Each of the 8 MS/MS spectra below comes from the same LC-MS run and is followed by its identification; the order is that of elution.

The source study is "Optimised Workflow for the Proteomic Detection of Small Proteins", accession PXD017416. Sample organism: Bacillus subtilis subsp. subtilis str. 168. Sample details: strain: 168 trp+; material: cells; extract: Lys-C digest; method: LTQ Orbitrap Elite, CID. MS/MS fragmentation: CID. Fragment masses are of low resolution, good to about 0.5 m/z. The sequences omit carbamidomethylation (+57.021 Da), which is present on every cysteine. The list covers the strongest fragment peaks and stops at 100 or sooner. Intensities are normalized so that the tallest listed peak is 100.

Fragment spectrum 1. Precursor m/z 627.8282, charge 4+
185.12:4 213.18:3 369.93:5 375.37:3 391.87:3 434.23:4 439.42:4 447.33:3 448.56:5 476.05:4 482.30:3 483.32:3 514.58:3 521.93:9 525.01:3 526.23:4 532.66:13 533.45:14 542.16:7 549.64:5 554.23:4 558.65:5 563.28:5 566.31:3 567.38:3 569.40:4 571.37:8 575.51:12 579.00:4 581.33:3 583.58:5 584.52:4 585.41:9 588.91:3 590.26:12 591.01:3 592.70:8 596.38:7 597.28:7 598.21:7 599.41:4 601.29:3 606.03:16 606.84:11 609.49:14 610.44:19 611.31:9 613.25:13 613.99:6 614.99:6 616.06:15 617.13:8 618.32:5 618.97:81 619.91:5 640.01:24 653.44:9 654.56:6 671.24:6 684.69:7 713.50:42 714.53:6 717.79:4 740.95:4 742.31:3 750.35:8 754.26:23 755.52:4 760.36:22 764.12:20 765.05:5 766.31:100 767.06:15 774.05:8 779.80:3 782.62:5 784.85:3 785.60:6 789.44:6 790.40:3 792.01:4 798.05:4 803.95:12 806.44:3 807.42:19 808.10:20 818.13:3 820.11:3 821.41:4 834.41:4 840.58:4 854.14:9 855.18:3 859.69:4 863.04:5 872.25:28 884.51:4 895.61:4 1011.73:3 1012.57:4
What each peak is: 789.44 y6; 590.26 y10^2; 640.01 y11^2; 713.50 y12^2; 764.12 y13^2; 807.42 y14^2; 872.25 y15^2; 803.95 y21^3; 213.18 b2; 483.32 b4; 596.38 b5; 653.44 b6; 895.61 b8; 616.06 b11^2; 185.12 a2; 766.31 y20^3 or b7; 790.40 y6 isotope
Sequences that fit:
  VLNRLGIESTFVDTSSREEVEK (confidence 99%)

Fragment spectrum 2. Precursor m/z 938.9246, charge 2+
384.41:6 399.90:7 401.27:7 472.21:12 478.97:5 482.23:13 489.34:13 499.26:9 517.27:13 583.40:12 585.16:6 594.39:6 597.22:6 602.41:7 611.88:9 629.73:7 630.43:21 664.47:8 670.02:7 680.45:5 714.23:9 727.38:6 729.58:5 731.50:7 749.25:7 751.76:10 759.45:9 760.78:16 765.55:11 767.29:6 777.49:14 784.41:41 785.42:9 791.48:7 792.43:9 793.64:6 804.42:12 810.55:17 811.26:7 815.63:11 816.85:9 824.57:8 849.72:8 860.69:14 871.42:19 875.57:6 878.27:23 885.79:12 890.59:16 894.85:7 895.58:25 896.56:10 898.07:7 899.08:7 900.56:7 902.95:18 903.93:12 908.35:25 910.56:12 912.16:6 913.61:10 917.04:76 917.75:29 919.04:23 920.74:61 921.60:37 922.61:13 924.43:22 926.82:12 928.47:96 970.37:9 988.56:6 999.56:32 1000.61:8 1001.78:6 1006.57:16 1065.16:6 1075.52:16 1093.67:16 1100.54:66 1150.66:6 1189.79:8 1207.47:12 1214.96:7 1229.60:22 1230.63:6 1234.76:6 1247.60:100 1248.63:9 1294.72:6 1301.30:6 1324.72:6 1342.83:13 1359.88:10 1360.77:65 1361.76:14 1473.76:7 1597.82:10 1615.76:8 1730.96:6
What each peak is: 482.23 y4; 583.40 y5; 727.38 y7; 784.41 y8; 871.42 y9; 928.47 y10; 999.56 y11; 1100.54 y12; 1247.60 y13; 1360.77 y14; 1473.76 y15; 910.56 y18^2; 517.27 b5; 630.43 b6; 777.49 b7; 1006.57 b10; 1093.67 b11; 1150.66 b12; 1207.47 b13; 1294.72 b14; 1615.76 b17; 767.29 y8-NH3; 1229.60 y13-H2O; 499.26 b5-H2O; 759.45 b7-H2O; 988.56 b10-H2O; 1075.52 b11-H2O; 1597.82 b17-H2O; 489.34 a5; 602.41 a6; 785.42 y8 isotope; 1000.61 y11 isotope; 1248.63 y13 isotope; 1361.76 y14 isotope
Sequences that fit:
  GCDAIIFTAGSGGSTGYDK (confidence 99%)

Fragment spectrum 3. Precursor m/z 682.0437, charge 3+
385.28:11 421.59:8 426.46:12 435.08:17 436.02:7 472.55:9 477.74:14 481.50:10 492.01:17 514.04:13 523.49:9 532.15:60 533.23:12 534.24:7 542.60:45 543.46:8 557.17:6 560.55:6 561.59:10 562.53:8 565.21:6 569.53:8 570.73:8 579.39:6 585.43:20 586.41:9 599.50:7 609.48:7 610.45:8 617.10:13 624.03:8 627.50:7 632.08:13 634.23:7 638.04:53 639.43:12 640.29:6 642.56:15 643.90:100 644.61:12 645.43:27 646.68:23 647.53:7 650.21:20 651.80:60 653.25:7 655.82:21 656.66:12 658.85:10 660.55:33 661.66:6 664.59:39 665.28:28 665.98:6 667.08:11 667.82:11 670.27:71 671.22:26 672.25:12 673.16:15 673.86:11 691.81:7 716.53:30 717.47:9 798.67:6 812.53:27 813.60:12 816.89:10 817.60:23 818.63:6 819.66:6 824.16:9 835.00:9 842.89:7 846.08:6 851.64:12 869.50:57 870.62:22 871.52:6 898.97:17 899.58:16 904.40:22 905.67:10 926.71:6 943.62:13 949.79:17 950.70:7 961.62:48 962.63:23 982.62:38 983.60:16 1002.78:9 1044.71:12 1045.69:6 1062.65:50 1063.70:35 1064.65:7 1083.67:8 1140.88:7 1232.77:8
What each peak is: 385.28 y3; 645.43 y5; 716.53 y6; 817.60 y7; 904.40 y8; 961.62 y9; 481.50 y9^2; 1062.65 y10; 1232.77 y12; 617.10 y12^2; 643.90 y18^3; 585.43 b5; 812.53 b7; 869.50 b8; 982.62 b9; 492.01 b9^2; 1083.67 b10; 542.60 b10^2; 898.97 b17^2; 949.79 b18^2; 579.39 y11-H2O^2; 532.15 y10^2 or y4; 586.41 b5 isotope; 717.47 y6 isotope; 813.60 b7 isotope; 818.63 y7 isotope; 870.62 b8 isotope; 962.63 y9 isotope; 983.60 b9 isotope; 1063.70 y10 isotope
Sequences that fit:
  DTRVIVQGITGSTALFHTK (confidence 99%)

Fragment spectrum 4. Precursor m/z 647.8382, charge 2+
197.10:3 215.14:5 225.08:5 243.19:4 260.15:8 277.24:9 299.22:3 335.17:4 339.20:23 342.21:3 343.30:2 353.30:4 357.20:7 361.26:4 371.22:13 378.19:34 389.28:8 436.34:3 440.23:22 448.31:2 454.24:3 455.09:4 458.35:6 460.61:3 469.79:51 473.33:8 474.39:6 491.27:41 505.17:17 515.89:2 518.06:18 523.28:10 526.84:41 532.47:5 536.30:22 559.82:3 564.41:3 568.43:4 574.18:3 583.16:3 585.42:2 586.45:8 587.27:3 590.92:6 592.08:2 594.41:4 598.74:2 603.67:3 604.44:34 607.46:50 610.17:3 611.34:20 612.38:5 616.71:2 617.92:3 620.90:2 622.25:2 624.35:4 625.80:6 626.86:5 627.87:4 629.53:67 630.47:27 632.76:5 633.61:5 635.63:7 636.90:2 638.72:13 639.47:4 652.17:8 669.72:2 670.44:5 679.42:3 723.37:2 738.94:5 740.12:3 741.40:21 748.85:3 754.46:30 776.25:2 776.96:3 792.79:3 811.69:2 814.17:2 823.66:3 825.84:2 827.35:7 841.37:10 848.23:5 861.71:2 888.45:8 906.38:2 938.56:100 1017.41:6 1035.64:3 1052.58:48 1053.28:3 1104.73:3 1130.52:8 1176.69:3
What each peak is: 260.15 y2; 389.28 y3; 536.30 y4; 607.46 y5; 754.46 y6; 378.19 y6^2; 841.37 y7; 938.56 y8; 469.79 y8^2; 1052.58 y9; 526.84 y9^2; 357.20 b3; 454.24 b4; 906.38 b8; 371.22 y3-H2O; 518.06 y9-H2O^2; 225.08 b2-H2O; 339.20 b3-H2O; 436.34 b4-H2O; 523.28 b5-H2O; 670.44 b6-H2O; 741.40 b7-H2O; 888.45 b8-H2O; 1017.41 b9-H2O; 1130.52 b10-H2O; 215.14 a2; 638.72 p-H2O^2
Sequences that fit:
  EINPSFAFEIK (confidence 99%)

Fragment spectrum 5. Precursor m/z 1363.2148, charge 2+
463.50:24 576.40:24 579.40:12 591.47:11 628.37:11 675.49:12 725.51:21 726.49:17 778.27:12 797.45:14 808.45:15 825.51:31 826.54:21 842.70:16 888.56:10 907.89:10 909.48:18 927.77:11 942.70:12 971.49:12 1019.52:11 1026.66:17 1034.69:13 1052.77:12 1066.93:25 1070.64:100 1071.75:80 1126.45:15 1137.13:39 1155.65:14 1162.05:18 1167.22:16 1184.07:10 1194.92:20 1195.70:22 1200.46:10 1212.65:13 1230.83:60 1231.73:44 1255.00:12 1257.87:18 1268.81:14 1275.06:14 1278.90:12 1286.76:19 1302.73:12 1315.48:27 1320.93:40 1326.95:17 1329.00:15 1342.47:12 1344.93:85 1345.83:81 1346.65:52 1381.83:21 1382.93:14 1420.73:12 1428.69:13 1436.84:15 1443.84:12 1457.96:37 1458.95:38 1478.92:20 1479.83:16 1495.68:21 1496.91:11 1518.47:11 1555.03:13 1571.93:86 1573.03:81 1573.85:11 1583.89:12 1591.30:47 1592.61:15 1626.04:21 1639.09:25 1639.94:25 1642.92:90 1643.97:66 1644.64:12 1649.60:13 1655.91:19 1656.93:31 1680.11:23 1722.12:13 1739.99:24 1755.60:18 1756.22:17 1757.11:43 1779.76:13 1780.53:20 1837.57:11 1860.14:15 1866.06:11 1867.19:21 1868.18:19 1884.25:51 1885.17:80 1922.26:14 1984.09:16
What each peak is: 463.50 y5; 576.40 y6; 675.49 y7; 1070.64 y11; 1230.83 y12; 1344.93 y13; 1457.96 y14; 1571.93 y15; 1642.92 y16; 1756.22 y17; 1884.25 y18; 842.70 b8; 1268.81 b12; 1381.83 b13; 1655.91 b15; 1052.77 y11-H2O; 725.51 b7-H2O; 825.51 b8-NH3; 1478.92 b14-NH3; 942.70 a9 or y18^2; 826.54 b8-NH3 isotope; 1071.75 y11 isotope; 1231.73 y12 isotope; 1345.83 y13 isotope; 1382.93 b13 isotope; 1458.95 y14 isotope; 1479.83 b14-NH3 isotope; 1573.03 y15 isotope; 1643.97 y16 isotope
Sequences that fit:
  VTEEGNLVQLANLNCPGQIVISGTAK (confidence 90%)

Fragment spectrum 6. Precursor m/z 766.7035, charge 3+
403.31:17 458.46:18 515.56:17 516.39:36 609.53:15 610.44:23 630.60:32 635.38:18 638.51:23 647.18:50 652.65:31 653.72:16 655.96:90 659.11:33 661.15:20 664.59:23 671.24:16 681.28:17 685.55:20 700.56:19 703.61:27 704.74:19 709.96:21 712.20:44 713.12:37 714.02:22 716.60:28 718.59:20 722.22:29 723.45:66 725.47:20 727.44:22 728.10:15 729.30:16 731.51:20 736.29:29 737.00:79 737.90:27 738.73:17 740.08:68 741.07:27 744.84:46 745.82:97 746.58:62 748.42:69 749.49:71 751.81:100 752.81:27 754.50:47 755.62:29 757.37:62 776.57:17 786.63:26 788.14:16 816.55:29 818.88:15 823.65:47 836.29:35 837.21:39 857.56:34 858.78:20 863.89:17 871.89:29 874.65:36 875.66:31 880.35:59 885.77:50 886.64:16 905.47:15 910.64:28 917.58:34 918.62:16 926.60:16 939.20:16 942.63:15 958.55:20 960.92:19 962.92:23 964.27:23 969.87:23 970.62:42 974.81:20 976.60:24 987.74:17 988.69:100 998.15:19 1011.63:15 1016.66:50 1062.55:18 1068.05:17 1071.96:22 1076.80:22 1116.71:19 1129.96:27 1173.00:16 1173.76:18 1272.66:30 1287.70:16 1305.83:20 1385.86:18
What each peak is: 880.35 y8; 1011.63 y9; 655.96 y12^2; 712.20 y13^2; 776.57 b7; 988.69 b9; 1287.70 b12; 709.96 b13^2; 905.47 b17^2; 962.92 b18^2; 1076.80 b20^2; 635.38 y5-NH3 or b12-H2O^2; 823.65 y7 or b16^2
Sequences that fit:
  SPFTTIEVLPSDMGGNYDNLK (confidence 90%)

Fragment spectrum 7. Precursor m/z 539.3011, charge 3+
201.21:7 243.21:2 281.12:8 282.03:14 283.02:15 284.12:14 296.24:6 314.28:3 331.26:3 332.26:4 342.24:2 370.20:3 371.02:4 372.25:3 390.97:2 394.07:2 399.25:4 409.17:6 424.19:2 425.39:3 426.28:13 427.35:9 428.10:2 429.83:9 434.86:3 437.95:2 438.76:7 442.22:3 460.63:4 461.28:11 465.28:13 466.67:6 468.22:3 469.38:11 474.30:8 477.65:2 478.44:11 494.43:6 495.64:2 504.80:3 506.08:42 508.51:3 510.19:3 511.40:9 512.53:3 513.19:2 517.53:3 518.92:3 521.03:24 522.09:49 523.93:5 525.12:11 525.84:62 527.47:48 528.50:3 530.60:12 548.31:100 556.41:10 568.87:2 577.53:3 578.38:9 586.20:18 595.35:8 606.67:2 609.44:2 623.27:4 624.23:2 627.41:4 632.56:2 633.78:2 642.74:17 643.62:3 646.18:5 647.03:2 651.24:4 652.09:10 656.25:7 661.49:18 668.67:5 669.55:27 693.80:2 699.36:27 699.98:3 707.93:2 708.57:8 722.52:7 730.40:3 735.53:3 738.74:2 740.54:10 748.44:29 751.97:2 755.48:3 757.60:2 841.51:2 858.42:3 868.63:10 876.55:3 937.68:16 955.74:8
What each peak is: 332.26 y3; 461.28 y4; 548.31 y5; 661.49 y6; 748.44 y7; 876.55 y8; 438.76 y8^2; 474.30 y9^2; 595.35 y11^2; 652.09 y12^2; 708.57 y13^2; 751.97 y14^2; 556.41 b5; 669.55 b6; 740.54 b7; 868.63 b8; 955.74 b9; 478.44 b9^2; 578.38 b11^2; 429.83 y8-H2O^2; 465.28 y9-H2O^2; 296.24 b3-H2O; 722.52 b7-H2O; 469.38 b9-H2O^2; 525.84 b10-H2O^2
Sequences that fit:
  LSLIELAQSISENAK (confidence 99%)

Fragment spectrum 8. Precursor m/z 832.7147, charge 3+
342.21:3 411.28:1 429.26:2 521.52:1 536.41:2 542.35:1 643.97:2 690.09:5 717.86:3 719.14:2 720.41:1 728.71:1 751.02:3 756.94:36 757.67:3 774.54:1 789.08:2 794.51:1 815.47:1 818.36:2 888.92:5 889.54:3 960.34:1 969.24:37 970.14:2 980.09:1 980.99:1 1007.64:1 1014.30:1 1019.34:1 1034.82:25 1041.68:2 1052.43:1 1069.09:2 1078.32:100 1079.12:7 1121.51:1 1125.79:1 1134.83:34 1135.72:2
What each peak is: 536.41 y4; 888.92 y15^2; 969.24 y16^2; 1034.82 y17^2; 690.09 y17^3; 1078.32 y18^2; 719.14 y18^3; 1134.83 y19^2; 756.94 y19^3; 342.21 b3
Sequences that fit:
  DIISMCDDLFAAHGDWLPEYK (confidence 90%)